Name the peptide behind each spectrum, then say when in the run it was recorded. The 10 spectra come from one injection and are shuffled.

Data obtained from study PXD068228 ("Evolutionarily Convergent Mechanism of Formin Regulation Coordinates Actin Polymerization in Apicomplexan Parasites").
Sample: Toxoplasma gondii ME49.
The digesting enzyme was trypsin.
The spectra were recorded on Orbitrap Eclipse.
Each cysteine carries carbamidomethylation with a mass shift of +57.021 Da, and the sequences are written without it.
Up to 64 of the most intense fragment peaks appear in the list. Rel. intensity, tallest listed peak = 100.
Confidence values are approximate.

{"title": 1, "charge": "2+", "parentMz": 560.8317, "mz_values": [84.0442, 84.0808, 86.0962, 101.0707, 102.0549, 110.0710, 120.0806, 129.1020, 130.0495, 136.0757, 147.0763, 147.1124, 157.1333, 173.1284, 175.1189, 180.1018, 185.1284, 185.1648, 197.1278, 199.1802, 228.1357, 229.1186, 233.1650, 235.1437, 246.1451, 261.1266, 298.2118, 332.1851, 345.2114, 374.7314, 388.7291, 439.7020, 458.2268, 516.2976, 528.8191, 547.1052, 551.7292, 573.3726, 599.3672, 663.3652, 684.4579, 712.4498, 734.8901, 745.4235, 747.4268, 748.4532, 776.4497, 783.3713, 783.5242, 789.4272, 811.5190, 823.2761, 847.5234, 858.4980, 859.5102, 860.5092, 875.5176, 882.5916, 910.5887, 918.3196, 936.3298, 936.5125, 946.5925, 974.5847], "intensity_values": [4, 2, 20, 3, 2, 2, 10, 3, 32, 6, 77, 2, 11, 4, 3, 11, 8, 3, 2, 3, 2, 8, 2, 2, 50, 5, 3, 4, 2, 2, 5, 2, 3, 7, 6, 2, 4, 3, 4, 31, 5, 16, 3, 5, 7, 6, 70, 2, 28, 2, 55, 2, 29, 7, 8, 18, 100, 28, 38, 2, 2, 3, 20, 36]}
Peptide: RM(ox)IVFLVVQ
Conf.: confident, 99%
Fragment assignments:
* 147.0763 = y1
* 246.1451 = y2
* 345.2114 = y3
* 516.2976 = b4
* 663.3652 = b5
* 332.1851 = b5++
* 776.4497 = b6
* 388.7291 = b6++
* 875.5176 = b7
* 974.5847 = b8
* 130.0495 = y1-NH3
* 228.1357 = y2-H2O
* 229.1186 = y2-NH3
* 599.3672 = b5-CH4SO
* 712.4498 = b6-CH4SO
* 811.5190 = b7-CH4SO
* 858.4980 = b7-NH3
* 910.5887 = b8-CH4SO
* 748.4532 = a6
* 847.5234 = a7
* 946.5925 = a8
* 261.1266 = int. M(ox)I
* 84.0442 = Q-NH3 immonium
* 86.0962 = L/I immonium
* 101.0707 = Q immonium
* 120.0806 = F immonium
RT: 78.2 min

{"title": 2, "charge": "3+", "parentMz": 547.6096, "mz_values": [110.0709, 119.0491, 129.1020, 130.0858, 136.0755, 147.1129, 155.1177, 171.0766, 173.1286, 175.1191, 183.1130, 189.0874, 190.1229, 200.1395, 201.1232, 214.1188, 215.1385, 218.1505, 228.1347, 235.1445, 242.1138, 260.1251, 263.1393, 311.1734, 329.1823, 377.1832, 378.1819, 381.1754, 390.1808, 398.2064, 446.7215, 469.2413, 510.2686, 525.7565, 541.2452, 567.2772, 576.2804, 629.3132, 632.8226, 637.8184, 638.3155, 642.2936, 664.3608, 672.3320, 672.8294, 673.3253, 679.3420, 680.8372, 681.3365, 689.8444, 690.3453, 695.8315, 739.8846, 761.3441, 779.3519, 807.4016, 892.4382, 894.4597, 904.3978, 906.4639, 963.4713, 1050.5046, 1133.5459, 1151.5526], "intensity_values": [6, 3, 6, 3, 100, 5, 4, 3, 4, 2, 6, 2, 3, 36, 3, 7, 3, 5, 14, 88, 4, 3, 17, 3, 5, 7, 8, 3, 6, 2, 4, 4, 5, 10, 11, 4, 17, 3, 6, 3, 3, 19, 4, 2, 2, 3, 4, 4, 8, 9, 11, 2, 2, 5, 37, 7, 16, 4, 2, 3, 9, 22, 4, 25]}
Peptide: YVNLTSAIHTYCAK
Conf.: confident, 99%
Fragment assignments:
* 147.1129 = y1
* 218.1505 = y2
* 378.1819 = y3
* 541.2452 = y4
* 642.2936 = y5
* 779.3519 = y6
* 390.1808 = y6++
* 892.4382 = y7
* 446.7215 = y7++
* 963.4713 = y8
* 1050.5046 = y9
* 525.7565 = y9++
* 1151.5526 = y10
* 576.2804 = y10++
* 632.8226 = y11++
* 689.8444 = y12++
* 263.1393 = b2
* 377.1832 = b3
* 129.1020 = y1-H2O
* 130.0858 = y1-NH3
* 200.1395 = y2-H2O
* 201.1232 = y2-NH3
* 761.3441 = y6-H2O
* 381.1754 = y6-H2O++
* 1133.5459 = y10-H2O
* 567.2772 = y10-H2O++
* 680.8372 = y12-H2O++
* 681.3365 = y12-NH3++
* 235.1445 = a2
* 171.0766 = int. TS-H2O
* 189.0874 = int. TS
* 214.1188 = int. VN
* 215.1385 = int. LT
* 228.1347 = int. NL
* 242.1138 = int. TSA-H2O
* 260.1251 = int. TSA
* 311.1734 = int. NLT-H2O
* 329.1823 = int. NLT
* 110.0709 = H immonium
* 136.0755 = Y immonium
* 690.3453 = y12++ M+1
RT: 58.2 min

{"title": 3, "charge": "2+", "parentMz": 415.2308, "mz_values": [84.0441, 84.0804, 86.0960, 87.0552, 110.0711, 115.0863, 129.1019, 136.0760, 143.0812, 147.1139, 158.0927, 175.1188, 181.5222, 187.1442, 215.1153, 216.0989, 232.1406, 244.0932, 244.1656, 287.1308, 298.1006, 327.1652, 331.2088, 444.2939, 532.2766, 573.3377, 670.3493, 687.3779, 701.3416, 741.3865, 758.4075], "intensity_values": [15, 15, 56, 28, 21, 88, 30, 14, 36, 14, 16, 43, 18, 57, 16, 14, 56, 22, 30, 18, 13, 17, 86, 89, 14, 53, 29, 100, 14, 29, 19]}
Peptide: AANELVGR
Conf.: confident, 99%
Fragment assignments:
* 175.1188 = y1
* 232.1406 = y2
* 331.2088 = y3
* 444.2939 = y4
* 573.3377 = y5
* 687.3779 = y6
* 758.4075 = y7
* 143.0812 = b2
* 158.0927 = y1-NH3
* 215.1153 = y2-NH3
* 670.3493 = y6-NH3
* 741.3865 = y7-NH3
* 115.0863 = a2
* 216.0989 = int. NE-CO
* 244.0932 = int. NE
* 84.0441 = E-H2O immonium
* 86.0960 = L/I immonium
* 87.0552 = N immonium
RT: 16.1 min

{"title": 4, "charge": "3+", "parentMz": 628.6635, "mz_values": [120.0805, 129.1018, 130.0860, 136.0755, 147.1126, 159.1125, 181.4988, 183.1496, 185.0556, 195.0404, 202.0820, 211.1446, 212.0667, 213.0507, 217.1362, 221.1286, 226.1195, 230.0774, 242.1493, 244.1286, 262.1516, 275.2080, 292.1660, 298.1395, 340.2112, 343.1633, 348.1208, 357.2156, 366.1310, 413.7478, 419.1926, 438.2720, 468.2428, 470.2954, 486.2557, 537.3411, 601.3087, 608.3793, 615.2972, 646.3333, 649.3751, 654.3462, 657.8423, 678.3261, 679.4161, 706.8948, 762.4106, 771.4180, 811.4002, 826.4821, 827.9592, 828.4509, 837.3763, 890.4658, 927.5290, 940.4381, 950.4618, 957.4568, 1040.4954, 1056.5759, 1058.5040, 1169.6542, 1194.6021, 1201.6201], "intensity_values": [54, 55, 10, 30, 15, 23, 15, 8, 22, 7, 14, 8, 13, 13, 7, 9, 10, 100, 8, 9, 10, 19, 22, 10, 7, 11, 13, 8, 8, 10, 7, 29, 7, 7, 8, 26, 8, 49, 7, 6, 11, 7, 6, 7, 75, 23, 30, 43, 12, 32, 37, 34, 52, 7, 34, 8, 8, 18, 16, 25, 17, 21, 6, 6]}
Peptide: DNIEDKLETFAAVYKK
Conf.: confident, 99%
Fragment assignments:
* 147.1126 = y1
* 275.2080 = y2
* 438.2720 = y3
* 537.3411 = y4
* 608.3793 = y5
* 679.4161 = y6
* 340.2112 = y6++
* 826.4821 = y7
* 413.7478 = y7++
* 927.5290 = y8
* 1056.5759 = y9
* 1169.6542 = y10
* 649.3751 = y11++
* 706.8948 = y12++
* 771.4180 = y13++
* 827.9592 = y14++
* 230.0774 = b2
* 343.1633 = b3
* 957.4568 = b8
* 1058.5040 = b9
* 129.1018 = y1-H2O
* 130.0860 = y1-NH3
* 762.4106 = y13-H2O++
* 212.0667 = b2-H2O
* 213.0507 = b2-NH3
* 940.4381 = b8-NH3
* 1040.4954 = b9-H2O
* 202.0820 = a2
* 242.1493 = int. AAV
* 244.1286 = int. DK
* 292.1660 = int. YK
* 357.2156 = int. DKL
* 486.2557 = int. IEDK
* 120.0805 = F immonium
* 136.0755 = Y immonium
RT: 79.5 min

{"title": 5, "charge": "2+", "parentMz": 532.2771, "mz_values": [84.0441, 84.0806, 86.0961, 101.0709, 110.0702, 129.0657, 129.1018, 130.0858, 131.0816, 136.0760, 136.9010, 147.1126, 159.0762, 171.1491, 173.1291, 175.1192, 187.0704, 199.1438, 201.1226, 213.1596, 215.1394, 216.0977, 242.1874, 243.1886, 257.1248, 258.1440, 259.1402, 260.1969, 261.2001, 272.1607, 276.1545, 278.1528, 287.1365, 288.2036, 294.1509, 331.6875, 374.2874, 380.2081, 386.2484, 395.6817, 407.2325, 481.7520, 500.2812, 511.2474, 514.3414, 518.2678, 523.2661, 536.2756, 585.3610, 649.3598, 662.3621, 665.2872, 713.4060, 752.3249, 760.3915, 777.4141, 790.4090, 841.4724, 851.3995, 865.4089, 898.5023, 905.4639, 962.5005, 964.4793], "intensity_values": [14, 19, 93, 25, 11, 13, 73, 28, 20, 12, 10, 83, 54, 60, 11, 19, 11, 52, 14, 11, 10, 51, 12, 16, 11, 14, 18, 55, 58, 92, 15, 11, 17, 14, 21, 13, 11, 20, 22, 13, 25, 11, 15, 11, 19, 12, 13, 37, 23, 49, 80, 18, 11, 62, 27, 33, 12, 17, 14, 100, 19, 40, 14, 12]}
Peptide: TGGAQIELM(ox)K
Conf.: confident, 99%
Fragment assignments:
* 147.1126 = y1
* 294.1509 = y2
* 407.2325 = y3
* 536.2756 = y4
* 649.3598 = y5
* 777.4141 = y6
* 962.5005 = y9
* 481.7520 = y9++
* 159.0762 = b2
* 216.0977 = b3
* 287.1365 = b4
* 129.1018 = y1-H2O
* 130.0858 = y1-NH3
* 518.2678 = y4-H2O
* 585.3610 = y5-CH4SO
* 760.3915 = y6-NH3
* 380.2081 = y6-H2O++
* 841.4724 = y8-CH4SO
* 898.5023 = y9-CH4SO
* 511.2474 = b6-NH3
* 131.0816 = a2
* 259.1402 = a4
* 523.2661 = parent-H2O++
* 257.1248 = int. GAQ
* 84.0441 = E-H2O immonium
* 84.0806 = K-NH3 immonium
* 86.0961 = L/I immonium
* 101.0709 = Q immonium
Probable second peptide in the scan: VVISGNTDMK, charge 2, m/z 532.28; its peaks: b2 199.1438, y2 278.1528, y6 665.2872, y7 752.3249, y8 865.4089, y9 964.4793
RT: 24.7 min

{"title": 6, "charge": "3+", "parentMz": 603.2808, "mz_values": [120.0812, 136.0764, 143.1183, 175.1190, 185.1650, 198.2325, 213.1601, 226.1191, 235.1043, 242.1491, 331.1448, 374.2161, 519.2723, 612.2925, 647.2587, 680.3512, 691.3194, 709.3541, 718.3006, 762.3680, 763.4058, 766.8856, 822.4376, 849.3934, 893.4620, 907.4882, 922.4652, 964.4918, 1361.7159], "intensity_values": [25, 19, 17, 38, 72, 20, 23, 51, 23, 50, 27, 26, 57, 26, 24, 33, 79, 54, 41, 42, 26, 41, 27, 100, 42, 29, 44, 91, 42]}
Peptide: VCAVCGALQSAGDALCR
Conf.: confident, 99%
Fragment assignments:
* 175.1190 = y1
* 519.2723 = y4
* 691.3194 = y6
* 762.3680 = y7
* 849.3934 = y8
* 331.1448 = b3
* 647.2587 = b6
* 718.3006 = b7
* 242.1491 = int. GAL
RT: 71.8 min

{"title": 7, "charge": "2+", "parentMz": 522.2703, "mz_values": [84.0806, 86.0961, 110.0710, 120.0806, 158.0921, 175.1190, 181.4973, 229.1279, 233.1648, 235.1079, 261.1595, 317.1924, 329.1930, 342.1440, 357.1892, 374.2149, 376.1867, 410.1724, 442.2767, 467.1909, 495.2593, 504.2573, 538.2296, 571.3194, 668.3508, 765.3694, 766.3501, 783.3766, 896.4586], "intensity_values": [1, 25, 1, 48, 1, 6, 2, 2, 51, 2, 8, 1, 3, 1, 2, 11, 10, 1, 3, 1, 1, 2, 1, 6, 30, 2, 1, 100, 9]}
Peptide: FIDFFGAAR
Conf.: confident, 99%
Fragment assignments:
* 175.1190 = y1
* 317.1924 = y3
* 374.2149 = y4
* 668.3508 = y6
* 783.3766 = y7
* 896.4586 = y8
* 261.1595 = b2
* 376.1867 = b3
* 158.0921 = y1-NH3
* 229.1279 = y2-NH3
* 357.1892 = y4-NH3
* 504.2573 = y5-NH3
* 765.3694 = y7-H2O
* 766.3501 = y7-NH3
* 233.1648 = a2
* 410.1724 = int. DFF
* 467.1909 = int. DFFG
* 86.0961 = L/I immonium
* 120.0806 = F immonium
RT: 82.9 min

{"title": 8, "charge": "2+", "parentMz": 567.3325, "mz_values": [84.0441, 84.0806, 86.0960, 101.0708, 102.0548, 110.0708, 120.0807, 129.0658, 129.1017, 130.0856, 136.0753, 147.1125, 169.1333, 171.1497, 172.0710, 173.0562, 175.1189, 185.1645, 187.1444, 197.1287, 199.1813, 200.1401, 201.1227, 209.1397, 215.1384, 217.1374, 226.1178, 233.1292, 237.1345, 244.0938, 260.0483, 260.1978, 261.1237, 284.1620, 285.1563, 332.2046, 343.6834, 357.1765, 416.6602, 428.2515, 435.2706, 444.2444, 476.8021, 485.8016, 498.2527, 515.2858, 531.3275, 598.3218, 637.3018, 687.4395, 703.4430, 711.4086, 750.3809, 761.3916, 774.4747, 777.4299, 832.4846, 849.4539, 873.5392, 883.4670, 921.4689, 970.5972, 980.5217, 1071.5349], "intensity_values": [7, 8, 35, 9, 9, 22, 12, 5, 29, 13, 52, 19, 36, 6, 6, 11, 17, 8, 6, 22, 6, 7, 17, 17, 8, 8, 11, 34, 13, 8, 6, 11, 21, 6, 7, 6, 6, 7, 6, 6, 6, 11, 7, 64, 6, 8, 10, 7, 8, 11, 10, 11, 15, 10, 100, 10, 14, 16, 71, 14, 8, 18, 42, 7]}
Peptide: YPVSSINIIK
Conf.: confident, 99%
Fragment assignments:
* 147.1125 = y1
* 260.1978 = y2
* 687.4395 = y6
* 774.4747 = y7
* 873.5392 = y8
* 970.5972 = y9
* 485.8016 = y9++
* 261.1237 = b2
* 761.3916 = b7
* 129.1017 = y1-H2O
* 130.0856 = y1-NH3
* 476.8021 = y9-H2O++
* 233.1292 = a2
* 169.1333 = int. PV-CO
* 197.1287 = int. PV
* 201.1227 = int. SI
* 284.1620 = int. PVS
* 428.2515 = int. SINI
* 598.3218 = int. PVSSIN
* 84.0806 = K-NH3 immonium
* 86.0960 = L/I immonium
* 136.0753 = Y immonium
RT: 63.9 min

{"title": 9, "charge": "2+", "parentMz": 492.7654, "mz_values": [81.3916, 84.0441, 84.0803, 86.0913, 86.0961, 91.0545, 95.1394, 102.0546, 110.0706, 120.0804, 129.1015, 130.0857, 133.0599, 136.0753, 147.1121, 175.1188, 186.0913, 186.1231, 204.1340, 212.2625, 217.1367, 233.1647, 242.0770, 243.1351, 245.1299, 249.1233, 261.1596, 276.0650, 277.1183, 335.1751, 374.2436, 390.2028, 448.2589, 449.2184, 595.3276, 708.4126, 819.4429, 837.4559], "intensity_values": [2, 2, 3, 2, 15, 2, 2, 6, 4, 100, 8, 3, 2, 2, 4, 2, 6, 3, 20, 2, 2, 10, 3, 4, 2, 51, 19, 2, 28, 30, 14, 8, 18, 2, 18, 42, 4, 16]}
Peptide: FELFLMGK
Conf.: confident, 99%
Fragment assignments:
* 147.1121 = y1
* 204.1340 = y2
* 335.1751 = y3
* 448.2589 = y4
* 595.3276 = y5
* 708.4126 = y6
* 837.4559 = y7
* 277.1183 = b2
* 390.2028 = b3
* 129.1015 = y1-H2O
* 130.0857 = y1-NH3
* 186.1231 = y2-H2O
* 819.4429 = y7-H2O
* 249.1233 = a2
* 217.1367 = int. LM-CO
* 233.1647 = int. LF-CO
* 243.1351 = int. EL
* 245.1299 = int. LM
* 261.1596 = int. LF
* 374.2436 = int. LFL
* 449.2184 = int. FLMG
* 84.0441 = E-H2O immonium
* 84.0803 = K-NH3 immonium
* 86.0961 = L/I immonium
* 102.0546 = E immonium
* 120.0804 = F immonium
RT: 87.7 min

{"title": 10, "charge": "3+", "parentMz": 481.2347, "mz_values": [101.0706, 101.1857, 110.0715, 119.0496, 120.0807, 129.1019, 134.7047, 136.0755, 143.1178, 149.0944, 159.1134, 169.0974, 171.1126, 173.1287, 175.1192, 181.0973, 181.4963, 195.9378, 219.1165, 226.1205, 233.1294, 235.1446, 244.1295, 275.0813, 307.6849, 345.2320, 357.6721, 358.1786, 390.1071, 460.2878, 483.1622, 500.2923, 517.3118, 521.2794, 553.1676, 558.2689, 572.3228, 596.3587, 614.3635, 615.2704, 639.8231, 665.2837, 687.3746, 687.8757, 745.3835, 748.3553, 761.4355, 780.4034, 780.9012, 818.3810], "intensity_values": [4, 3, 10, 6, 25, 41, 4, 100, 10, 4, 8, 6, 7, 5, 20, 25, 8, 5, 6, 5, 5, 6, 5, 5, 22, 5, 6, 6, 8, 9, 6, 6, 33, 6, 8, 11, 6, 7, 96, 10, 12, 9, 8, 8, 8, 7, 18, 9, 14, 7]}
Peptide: YCNDKFPGTIAR
Conf.: confident, 99%
Fragment assignments:
* 175.1192 = y1
* 460.2878 = y4
* 517.3118 = y5
* 614.3635 = y6
* 307.6849 = y6++
* 761.4355 = y7
* 639.8231 = y11++
* 553.1676 = b4
* 500.2923 = y5-NH3
* 596.3587 = y6-H2O
* 244.1295 = int. DK
* 275.0813 = int. CN
* 390.1071 = int. CND
* 120.0807 = F immonium
* 136.0755 = Y immonium
RT: 33.7 min